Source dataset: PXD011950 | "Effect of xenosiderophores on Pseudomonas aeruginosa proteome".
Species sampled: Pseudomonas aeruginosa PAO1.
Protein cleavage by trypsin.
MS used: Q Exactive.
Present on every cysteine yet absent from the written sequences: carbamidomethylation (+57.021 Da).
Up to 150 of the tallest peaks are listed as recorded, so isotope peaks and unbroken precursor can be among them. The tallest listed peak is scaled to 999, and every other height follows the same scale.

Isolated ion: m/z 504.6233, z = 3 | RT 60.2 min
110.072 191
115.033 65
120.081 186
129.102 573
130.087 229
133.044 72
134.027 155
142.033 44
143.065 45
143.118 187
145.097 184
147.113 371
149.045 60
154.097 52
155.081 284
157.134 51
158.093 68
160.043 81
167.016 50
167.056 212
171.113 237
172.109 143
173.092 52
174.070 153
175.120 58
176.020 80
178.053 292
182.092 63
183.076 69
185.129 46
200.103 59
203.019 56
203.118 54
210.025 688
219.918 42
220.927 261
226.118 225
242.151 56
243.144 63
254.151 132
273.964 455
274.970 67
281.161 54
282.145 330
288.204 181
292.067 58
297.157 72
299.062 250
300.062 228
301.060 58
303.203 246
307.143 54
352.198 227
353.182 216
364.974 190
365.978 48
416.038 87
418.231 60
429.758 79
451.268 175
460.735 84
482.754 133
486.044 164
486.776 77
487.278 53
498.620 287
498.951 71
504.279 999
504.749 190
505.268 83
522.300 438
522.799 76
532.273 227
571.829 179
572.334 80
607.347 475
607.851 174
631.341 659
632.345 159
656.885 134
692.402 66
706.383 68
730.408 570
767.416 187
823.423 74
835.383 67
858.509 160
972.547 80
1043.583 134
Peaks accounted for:
  147.113 y1
  303.203 y3
  418.231 y4
  532.273 y5
  631.341 y6
  730.408 y7
  858.509 y8
  429.758 y8 2+
  972.547 y9
  486.776 y9 2+
  1043.583 y10
  522.300 y10 2+
  571.829 y11 2+
  607.347 y12 2+
  656.885 y13 2+
  692.402 y14 2+
  200.103 b2
  129.102 y1-H2O
  130.087 y1-NH3
  182.092 b2-H2O
  183.076 b2-NH3
  281.161 b3-H2O
  282.145 b3-NH3
  352.198 b4-H2O
  353.182 b4-NH3
  451.268 b5-H2O
  172.109 a2
  498.620 p-H2O 3+
  143.118 int AV-CO
  171.113 int AV
  242.151 int AVA
  243.144 int NK
  487.278 y9 2+ 13C
  498.951 p-H2O 3+ 13C
  522.799 y10 2+ 13C
  572.334 y11 2+ 13C
  607.851 y12 2+ 13C
  632.345 y6 13C
Likeliest peptide: QAVAVANKVVNDGVK (99%)
Mods: none
Elemental formula: C65H114N20O21
Monoisotopic mass: 1510.8467 Da
Matched intensity: 49%
Backbone bonds with an ion: 13 of 14
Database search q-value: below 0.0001
From protein: Leucine-, isoleucine-, valine-, threonine-, and alanine-binding protein (braC, P21175)
Protein's organism: Pseudomonas aeruginosa